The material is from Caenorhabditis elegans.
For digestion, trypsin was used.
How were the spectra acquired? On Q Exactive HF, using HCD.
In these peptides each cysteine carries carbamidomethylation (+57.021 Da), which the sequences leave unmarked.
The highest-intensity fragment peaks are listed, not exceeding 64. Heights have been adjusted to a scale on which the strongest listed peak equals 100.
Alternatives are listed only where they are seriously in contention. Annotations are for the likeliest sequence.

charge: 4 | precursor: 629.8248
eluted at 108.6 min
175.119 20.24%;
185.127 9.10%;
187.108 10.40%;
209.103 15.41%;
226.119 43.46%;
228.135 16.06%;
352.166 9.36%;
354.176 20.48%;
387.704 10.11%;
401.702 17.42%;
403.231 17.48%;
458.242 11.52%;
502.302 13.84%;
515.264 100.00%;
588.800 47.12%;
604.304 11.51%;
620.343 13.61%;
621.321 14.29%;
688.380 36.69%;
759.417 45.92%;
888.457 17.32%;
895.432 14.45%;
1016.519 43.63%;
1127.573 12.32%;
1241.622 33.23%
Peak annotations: y1 +R 175.119; y3 +VE 403.231; y4 +V 502.302; y5 +W 688.380; y6 +A 759.417; y7 +E 888.457; y8 +Q 1016.519; y10 +PQ 1241.622; y10²⁺ 621.321; b2 +AH 209.103; b7²⁺ 352.166; b8²⁺ +V 401.702; b9²⁺ +I 458.242; b10²⁺ +N 515.264; b11²⁺ +F 588.800; int. PQ 226.119; int. IN 228.135; int. PQQ 354.176
Matches:
  AHAAHNTVINFVPQQEAWVVER: 99%
Modifications: none; Molecular formula: C113H170N34O32; Intensity explained: 87%; Bond coverage: 14 of 21; Protein: Stomatin-like protein stl-1 (stl-1, H2FLJ1); Organism: Caenorhabditis elegans; Precursor neutral mass: 2515.270 Da; Specificity: one end was not made by the enzyme; Order not shown by the fragments: A1-H2, A3-T7, P13-Q14, V20-E21